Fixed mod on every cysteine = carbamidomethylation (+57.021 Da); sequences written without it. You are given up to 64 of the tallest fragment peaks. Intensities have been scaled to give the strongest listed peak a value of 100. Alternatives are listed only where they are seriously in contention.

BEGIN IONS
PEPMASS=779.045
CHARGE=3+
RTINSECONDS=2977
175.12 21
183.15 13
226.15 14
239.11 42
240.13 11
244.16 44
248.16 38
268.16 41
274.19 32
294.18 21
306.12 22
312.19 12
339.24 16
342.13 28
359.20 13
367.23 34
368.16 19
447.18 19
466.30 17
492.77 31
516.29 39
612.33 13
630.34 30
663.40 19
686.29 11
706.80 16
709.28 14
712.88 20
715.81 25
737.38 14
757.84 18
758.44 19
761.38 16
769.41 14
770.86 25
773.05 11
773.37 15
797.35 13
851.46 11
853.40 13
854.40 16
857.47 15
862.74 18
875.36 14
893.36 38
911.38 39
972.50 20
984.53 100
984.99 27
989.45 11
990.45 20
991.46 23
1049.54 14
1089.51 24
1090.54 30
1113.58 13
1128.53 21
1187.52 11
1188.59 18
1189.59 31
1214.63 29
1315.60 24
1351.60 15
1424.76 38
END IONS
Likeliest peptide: HTEPN[Deamidated]ETTPLTEPEKGPVETK
Probability correct: 0.90
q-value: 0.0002 | Source protein: Isoform 2 of Neural cell adhesion molecule 1 (Ncam1, P13595-2) | Protein positions: 796-816 | Protein's organism: Mus musculus | Precursor neutral mass: 2334.113 Da | Residues whose order the peaks leave open: H1-T2, P4-E6, P9-L10, P13-E14, G16-E19, T20-K21
Marked peaks: 984.53 y9, 239.11 b2, 911.38 b8, 893.36 b8-H2O, 248.16 y2, 1424.76 y13, 492.77 y9^2, 630.34 y6, 1090.54 y20-H2O^2, 1214.63 y11, 342.13 internal EPN[Deamidated], 294.18 internal TPL-H2O, 712.88 y13^2, 447.18 b8-H2O^2, 758.44 y7, 368.16 b3, 773.37 p-NH3^3, 1351.60 b12, 709.28 b6, 1113.58 y10, 853.40 b15^2, 359.20 y3-H2O, 612.33 y6-H2O, 312.19 internal TPL, 773.05 p-H2O^3

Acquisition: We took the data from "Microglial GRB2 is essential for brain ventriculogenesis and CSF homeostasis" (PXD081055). This one is from Mus musculus. Conditions of this sample: material: whole brain; genotype: wild type (Grb2 fl/fl control). Proteins were digested with trypsin. For these measurements the instrument was Q Exactive Plus and fragmentation was done by HCD.